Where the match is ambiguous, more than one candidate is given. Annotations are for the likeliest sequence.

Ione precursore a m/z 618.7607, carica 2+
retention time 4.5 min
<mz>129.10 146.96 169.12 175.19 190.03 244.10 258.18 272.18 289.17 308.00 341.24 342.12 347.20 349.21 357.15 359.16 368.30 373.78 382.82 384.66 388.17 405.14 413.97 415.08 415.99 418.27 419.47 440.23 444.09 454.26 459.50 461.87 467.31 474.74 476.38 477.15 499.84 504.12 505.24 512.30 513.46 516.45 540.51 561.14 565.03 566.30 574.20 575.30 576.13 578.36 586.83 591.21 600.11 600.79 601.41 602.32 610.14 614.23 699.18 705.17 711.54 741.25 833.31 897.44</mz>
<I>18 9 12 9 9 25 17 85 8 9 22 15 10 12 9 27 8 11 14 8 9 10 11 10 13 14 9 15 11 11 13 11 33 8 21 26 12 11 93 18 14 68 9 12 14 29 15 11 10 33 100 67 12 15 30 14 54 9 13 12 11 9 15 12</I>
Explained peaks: 146.96 -> y1 +K; 347.20 -> y3 +AE; 476.38 -> y4 +E; 591.21 -> y5 +D; 190.03 -> b1 +[Acetyl]-M[Oxidation]; 129.10 -> y1-H2O; 258.18 -> y2-H2O; 610.14 -> precursor-H2O(2+)
Candidate: [Acetyl]-M[Oxidation]EGNRDEAEK
Confidence: 0.90
Chemical formula: C47H77N15O22S; Calculated mass: 1235.5088 Da; Intensity explained: 16%; Backbone bonds with an ion: 5 of 9; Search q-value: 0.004; Protein match: DnaJ homolog subfamily B member 14 (DNAJB14, Q8TBM8); Protein's organism: Homo sapiens; Observed mass: 1235.507 Da

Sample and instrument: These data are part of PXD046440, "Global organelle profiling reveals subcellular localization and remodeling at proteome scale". Species listed for the study: Homo sapiens and Human coronavirus OC43. Sample conditions: strain: HEK293; material: cells. Digestion was done with trypsin. Instrument: Orbitrap Fusion Lumos, HCD. Fragments were measured at unit resolution, so match them within 0.5 m/z.